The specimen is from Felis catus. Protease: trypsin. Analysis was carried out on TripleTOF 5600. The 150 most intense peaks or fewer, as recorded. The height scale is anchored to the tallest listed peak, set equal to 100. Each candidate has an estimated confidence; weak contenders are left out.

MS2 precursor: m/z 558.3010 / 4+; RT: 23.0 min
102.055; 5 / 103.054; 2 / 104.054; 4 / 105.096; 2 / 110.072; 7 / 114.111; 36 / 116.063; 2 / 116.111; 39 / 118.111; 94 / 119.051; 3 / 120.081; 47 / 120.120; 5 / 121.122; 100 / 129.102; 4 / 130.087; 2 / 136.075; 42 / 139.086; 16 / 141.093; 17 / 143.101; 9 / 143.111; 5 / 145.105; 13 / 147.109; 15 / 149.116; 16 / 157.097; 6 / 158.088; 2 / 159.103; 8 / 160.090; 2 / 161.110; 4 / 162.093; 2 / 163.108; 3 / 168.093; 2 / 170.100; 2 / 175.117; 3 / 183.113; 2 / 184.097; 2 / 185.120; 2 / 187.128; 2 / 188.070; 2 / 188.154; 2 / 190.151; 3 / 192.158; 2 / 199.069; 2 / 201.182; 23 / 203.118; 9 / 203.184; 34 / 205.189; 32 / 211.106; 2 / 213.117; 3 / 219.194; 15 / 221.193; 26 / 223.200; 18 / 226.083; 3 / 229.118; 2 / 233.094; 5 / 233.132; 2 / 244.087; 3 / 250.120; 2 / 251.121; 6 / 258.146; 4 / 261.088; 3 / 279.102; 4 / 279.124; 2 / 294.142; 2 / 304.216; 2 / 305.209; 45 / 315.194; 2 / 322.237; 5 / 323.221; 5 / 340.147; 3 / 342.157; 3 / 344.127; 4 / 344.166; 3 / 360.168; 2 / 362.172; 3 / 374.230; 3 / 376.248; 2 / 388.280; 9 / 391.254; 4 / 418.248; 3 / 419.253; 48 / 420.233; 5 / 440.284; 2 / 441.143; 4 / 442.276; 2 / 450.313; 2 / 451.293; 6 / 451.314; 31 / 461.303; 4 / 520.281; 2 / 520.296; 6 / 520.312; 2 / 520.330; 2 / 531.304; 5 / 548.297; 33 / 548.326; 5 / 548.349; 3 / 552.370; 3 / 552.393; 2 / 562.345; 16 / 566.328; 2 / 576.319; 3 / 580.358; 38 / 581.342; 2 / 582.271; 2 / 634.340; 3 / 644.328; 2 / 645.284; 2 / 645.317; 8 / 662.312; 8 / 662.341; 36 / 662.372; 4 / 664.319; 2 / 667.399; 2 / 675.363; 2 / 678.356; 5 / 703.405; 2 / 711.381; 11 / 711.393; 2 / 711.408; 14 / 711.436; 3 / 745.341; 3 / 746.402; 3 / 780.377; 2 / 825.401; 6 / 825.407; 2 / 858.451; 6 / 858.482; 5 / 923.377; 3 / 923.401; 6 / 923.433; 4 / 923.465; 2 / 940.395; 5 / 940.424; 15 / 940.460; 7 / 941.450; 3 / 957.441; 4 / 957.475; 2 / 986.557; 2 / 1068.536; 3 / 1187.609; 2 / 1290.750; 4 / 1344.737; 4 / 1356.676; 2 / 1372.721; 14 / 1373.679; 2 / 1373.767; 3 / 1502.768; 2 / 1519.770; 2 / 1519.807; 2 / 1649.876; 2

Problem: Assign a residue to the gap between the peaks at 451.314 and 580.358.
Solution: The gap equals 129.044 and corresponds to glutamate (E), which has a residue mass of 129.043.

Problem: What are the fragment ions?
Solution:
ion	m/z
y(1) +K[iTRAQ8plex]	451.314
y(2) +E	580.358
y(3) +M	711.408
y(4) +F	858.482
y(5) +K[iTRAQ8plex]	1290.750
y(6)^2+ +D	703.405
b(1) +[iTRAQ8plex]-N	419.253
b(2) +E	548.297
b(3) +N	662.341
b(4) +Y	825.401
b(5) +D	940.424
b(6) +K[iTRAQ8plex]	1372.721
b(7) +F	1519.807
y(2)-18	562.345
b(3)-18	644.328
b(3)-17	645.317
b(5)-17	923.401
b(6)-17^2+	678.356
b(7)-17	1502.768
a(1)	391.254
a(2)	520.296
a(3)	634.340
a(6)	1344.737
int(YDK[iTRAQ8plex])	711.393
immonium E	102.055
immonium M	104.054
immonium Y	136.075
whole tag	305.209
tag reporter	114.111
tag reporter	116.111
tag reporter	118.111
tag reporter	120.120
tag reporter	121.122

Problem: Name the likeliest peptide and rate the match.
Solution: [iTRAQ8plex]-NENYDK[iTRAQ8plex]FMEK[iTRAQ8plex] (prob. 99%)

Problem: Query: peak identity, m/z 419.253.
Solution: You are looking at b(1) at m/z 419.253, which corresponds to the first residue (N), charge 1+.